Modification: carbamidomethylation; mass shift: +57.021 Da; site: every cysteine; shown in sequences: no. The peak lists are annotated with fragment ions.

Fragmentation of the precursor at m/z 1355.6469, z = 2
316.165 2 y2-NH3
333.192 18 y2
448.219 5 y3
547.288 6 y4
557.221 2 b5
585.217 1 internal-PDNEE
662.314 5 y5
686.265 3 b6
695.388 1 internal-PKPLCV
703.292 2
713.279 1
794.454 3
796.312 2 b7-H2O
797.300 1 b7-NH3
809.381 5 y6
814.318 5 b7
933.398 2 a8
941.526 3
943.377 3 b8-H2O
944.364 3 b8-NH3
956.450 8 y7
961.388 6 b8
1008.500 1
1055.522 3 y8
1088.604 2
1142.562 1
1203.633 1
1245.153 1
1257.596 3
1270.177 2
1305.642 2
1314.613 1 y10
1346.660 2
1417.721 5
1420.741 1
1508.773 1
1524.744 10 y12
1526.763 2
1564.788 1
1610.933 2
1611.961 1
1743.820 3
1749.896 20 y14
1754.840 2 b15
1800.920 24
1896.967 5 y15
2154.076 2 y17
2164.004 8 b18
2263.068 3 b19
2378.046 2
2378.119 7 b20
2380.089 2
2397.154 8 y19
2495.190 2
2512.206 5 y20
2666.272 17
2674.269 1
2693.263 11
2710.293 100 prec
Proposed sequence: TPDNEEQFPKPLCVVFFDVDWK
Confidence in the match: 99%
Other possibilities: nothing close
Mods: only the fixed ones | Chemical formula: C126H180N28O37S | Monoisotopic mass: 2709.2785 Da | Mass error: +0.3 ppm | Bond coverage: 15 of 21 | From protein: Protein disulfide-isomerase (NEMVEDRAFT_v1g218982, A7SXD7) | Residues: 240-261

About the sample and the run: The specimen is from Nematostella vectensis. Digestion of the proteins employed trypsin. MS used: Q Exactive. Multiply charged fragments may be listed at their singly charged m/z, since the data were charge-deconvoluted.